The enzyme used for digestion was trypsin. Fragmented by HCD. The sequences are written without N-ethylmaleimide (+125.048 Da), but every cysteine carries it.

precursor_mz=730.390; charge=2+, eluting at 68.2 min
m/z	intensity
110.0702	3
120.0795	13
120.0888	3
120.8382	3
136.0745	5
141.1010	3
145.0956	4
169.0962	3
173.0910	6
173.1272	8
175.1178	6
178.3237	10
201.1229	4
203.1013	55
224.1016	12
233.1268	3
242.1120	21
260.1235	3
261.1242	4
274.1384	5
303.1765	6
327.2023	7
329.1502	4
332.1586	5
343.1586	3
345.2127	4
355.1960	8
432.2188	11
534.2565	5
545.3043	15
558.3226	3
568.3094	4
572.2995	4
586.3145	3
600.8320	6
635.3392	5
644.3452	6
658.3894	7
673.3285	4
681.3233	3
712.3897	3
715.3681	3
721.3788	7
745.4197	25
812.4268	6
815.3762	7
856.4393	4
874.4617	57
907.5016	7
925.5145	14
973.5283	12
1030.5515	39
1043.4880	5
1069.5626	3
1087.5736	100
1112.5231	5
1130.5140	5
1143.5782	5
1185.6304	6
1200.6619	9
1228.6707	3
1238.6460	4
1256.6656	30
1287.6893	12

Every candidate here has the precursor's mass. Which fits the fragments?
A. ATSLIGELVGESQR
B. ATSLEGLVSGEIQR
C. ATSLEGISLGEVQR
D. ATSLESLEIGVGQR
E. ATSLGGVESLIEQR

Option: E; peptide: ATSLGGVESLIEQR. Totals of matched b and y ions: 9 for A, 10 for B, 9 for C, 9 for D and 18 for E.

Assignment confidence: 99%
Fragment ions: 1087.57 y10; 874.46 y7; 1030.55 y9; 745.42 y6; 242.11 b3-H2O; 545.30 y4; 973.53 y8; 1287.69 y12; 432.22 y3; 1200.66 y11; 355.20 b4-H2O; 173.13 internal SL-CO; 327.20 internal LGGV; 658.39 y5; 721.38 prec-H2O 2+; 600.83 y11 2+; 303.18 y2; 173.09 b2; 175.12 y1; 644.35 y12 2+; 635.34 y12-H2O 2+; 568.31 b7-H2O; 201.12 internal SL; 145.10 a2; 586.31 b7; 1069.56 y10-H2O; 260.12 b3; 558.32 a7; 343.16 internal GGVE; 715.37 b8